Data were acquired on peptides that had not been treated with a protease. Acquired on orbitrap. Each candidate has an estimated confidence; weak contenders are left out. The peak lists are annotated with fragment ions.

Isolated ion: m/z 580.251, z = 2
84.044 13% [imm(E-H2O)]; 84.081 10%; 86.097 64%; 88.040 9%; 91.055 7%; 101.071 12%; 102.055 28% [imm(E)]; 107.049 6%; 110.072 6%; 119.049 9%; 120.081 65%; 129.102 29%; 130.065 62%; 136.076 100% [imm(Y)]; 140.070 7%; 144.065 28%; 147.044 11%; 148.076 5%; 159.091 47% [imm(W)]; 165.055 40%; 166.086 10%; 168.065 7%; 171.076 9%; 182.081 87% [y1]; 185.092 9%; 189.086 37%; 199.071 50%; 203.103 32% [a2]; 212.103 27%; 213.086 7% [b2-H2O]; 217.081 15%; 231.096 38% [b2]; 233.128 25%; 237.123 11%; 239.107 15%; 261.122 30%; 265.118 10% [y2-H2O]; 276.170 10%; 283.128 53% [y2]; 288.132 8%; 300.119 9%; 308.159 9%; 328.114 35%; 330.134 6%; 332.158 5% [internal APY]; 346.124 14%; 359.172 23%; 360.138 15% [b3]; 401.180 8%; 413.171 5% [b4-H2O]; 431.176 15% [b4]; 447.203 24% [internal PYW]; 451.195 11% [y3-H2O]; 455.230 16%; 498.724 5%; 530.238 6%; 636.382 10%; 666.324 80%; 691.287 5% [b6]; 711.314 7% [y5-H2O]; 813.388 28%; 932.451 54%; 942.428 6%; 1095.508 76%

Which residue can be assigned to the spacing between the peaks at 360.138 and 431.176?
A gap of 71.038 fits alanine (A), residue mass 71.037.

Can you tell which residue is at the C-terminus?
Tyrosine, i.e. Y.

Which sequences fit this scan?
TEEAPYWTY
Match confidence: confident

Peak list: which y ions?
y1 and y2.

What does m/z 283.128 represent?
The ion y2 gives the peak at m/z 283.128; it corresponds to the last 2 residues (TY), charge 1+.

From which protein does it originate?
Cholinephosphotransferase 1 (CHPT1, Q8WUD6), residues 89 to 97.

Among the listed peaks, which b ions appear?
b2, b3, b4 and b6.